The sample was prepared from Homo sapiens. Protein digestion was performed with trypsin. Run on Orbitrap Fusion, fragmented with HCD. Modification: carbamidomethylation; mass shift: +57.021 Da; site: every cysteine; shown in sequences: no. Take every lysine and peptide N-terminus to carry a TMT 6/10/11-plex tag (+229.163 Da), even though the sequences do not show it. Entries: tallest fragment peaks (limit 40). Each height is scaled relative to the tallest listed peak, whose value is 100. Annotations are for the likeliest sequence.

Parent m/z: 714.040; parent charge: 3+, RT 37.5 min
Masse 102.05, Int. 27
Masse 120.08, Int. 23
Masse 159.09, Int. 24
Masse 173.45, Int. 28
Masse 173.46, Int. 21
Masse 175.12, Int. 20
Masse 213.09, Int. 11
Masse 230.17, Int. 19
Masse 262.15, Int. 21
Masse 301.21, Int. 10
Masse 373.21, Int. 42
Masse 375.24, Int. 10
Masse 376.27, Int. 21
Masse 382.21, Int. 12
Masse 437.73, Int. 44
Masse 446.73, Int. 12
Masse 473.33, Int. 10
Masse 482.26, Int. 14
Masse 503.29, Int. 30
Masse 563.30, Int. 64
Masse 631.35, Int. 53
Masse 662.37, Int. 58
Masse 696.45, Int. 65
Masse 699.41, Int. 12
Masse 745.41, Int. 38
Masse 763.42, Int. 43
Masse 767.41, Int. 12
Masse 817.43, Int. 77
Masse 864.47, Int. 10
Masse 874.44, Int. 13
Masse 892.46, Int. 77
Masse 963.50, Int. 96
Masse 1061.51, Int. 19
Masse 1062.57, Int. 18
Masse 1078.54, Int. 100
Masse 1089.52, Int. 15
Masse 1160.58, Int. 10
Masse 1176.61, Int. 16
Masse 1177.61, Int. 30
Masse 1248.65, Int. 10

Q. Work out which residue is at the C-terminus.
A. Arginine, symbol R.

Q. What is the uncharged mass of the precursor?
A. 2139.098 Da, calculated as (m/z − 1.00728) × 3.

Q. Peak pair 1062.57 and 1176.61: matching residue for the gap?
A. A gap of 114.04 fits asparagine (N), residue mass 114.04.

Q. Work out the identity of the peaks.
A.
102.05 Imm-E
120.08 Imm-F
159.09 Imm-W
175.12 y1
230.17 intact tag
262.15 y2
301.21 b1
375.24 y3
503.29 y4
563.30 b3
631.35 y5
662.37 b4
745.41 b5-H2O
763.42 b5
817.43 y6
864.47 a6
874.44 b6-H2O
892.46 b6
963.50 b7
1061.51 y8-NH3
1062.57 b8
1078.54 y8
1160.58 y9-NH3
1176.61 b9
1177.61 y9
1248.65 y10

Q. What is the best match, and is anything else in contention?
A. AFDVTEAVNFWQQLSR, probability 0.99

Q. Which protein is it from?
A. Left-right determination factor 1 (LEFTY1, O75610), residues 177 to 192; number of other genes with the same peptide: 1.